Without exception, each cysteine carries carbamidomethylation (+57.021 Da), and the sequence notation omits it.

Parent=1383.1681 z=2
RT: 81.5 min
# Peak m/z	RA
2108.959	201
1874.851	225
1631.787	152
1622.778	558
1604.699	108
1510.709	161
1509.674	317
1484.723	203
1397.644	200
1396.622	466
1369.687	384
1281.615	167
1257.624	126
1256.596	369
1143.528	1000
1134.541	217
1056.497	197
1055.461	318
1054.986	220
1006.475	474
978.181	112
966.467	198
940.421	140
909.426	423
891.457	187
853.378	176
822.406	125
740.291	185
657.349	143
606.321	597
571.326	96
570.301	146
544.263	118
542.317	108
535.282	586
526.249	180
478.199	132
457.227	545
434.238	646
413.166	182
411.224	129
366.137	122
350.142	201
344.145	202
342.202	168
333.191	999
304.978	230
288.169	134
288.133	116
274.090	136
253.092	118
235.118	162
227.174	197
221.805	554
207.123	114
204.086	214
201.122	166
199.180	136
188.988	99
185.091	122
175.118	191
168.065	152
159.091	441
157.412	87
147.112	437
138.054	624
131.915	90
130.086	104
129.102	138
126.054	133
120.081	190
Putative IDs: {"ILDDLSPHDQFDLISFSSEATTWK": "secure, 99%"}
PTMs: none
Calculated mass: 2764.3232 Da
Intensity explained: 70%
Protein match: Inter-alpha-trypsin inhibitor heavy chain H4 (ITIH4, Q3T052)
Taxon: Bos taurus
Observed mass: 2764.322 Da
Order not fixed by the main ion series: P7-H8, S18-E19
Peaks accounted for:
* 120.081 = imm F
* 129.102 = y1-H2O+
* 130.086 = y1-NH3+
* 147.112 = y1+
* 159.091 = imm W
* 185.091 = internal-SP
* 199.180 = a2+
* 201.122 = internal-LS
* 207.123 = internal-PH-CO
* 227.174 = b2+
* 235.118 = internal-PH
* 253.092 = internal-HD
* 288.133 = internal-TW
* 333.191 = y2+
* 342.202 = b3+
* 344.145 = internal-LDD
* 350.142 = internal-PHD
* 434.238 = y3+
* 457.227 = b4+
* 478.199 = internal-PHDQ
* 535.282 = y4+
* 542.317 = a5+
* 570.301 = b5+
* 606.321 = y5+
* 657.349 = b6+
* 740.291 = internal-PHDQFD
* 822.406 = y7+
* 891.457 = b8+
* 909.426 = y8+
* 1006.475 = b9+
* 1054.986 = y18++
* 1056.497 = y9+
* 1134.541 = b10+
* 1143.528 = y10+
* 1256.596 = y11+
* 1281.615 = b11+
* 1369.687 = y12+
* 1396.622 = b12+
* 1484.723 = y13+
* 1622.778 = b14+
* 1631.787 = y14+
* 1874.851 = y16+
* 2108.959 = y18+

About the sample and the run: Sample: Mus musculus. The sample: material: male germ cells; fraction: fraction 3. The protein sample was treated with trypsin for digestion. Spectra from Q Exactive HF, fragmentation method HCD.